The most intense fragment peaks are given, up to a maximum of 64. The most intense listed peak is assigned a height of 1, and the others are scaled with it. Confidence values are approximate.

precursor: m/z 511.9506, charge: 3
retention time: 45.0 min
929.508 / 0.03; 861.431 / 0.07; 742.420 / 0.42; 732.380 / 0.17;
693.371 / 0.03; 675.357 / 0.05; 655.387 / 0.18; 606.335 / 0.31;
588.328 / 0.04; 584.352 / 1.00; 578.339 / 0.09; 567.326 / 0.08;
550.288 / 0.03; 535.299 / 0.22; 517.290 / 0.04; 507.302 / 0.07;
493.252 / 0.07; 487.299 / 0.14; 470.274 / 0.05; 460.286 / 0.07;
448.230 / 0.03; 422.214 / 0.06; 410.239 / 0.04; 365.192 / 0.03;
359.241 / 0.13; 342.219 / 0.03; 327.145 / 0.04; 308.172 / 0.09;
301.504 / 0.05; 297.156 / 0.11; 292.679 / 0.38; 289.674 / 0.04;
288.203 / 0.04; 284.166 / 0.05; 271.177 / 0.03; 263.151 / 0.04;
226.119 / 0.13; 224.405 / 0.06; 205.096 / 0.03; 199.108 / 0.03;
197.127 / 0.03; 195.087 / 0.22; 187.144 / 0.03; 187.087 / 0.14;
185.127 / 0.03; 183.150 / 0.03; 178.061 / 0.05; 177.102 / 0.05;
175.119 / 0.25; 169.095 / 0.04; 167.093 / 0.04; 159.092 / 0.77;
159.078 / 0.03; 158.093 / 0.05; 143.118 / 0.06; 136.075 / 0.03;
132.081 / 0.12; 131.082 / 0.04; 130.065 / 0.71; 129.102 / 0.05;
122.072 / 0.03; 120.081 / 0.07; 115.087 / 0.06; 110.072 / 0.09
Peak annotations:
- y5, 584.352
- W immonium, 159.092
- y7, 742.420
- y5++, 292.679
- b7, 606.335
- y1, 175.119
- b2, 195.087
- b6, 535.299
- y6, 655.387
- y4, 487.299
- internal PQ, 226.119
- y3, 359.241
- internal APQ, 297.156
- b3, 308.172
- a7, 578.339
- H immonium, 110.072
- y5-NH3, 567.326
- b9-H2O, 861.431
- a6, 507.302
- b5, 422.214
- y5-NH3++, 284.166
- y4-NH3, 470.274
- y1-NH3, 158.093
- internal SA-CO, 131.082
- y2, 288.203
- internal PQAI, 410.239
- a2, 167.093
- b7-H2O, 588.328
- b6-H2O, 517.290
- internal AP, 169.095
- internal LA, 185.127
- b4, 365.192
- y2-NH3, 271.177
- internal SA, 159.078
Best candidate: GHLGGLAWSAPQAIR
Posterior probability: 99%
Modified residues: none
Theoretical neutral mass: 1532.8212 Da
Error: +5.7 ppm
Share of listed intensity explained: 70%
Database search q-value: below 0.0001
Species: Streptomyces peucetius

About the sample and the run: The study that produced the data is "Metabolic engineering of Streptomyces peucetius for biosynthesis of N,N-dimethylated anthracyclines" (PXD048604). Derived from Streptomyces peucetius subsp. caesius. Proteolysis: trypsin. Fragmentation: HCD; instrument: Q Exactive HF.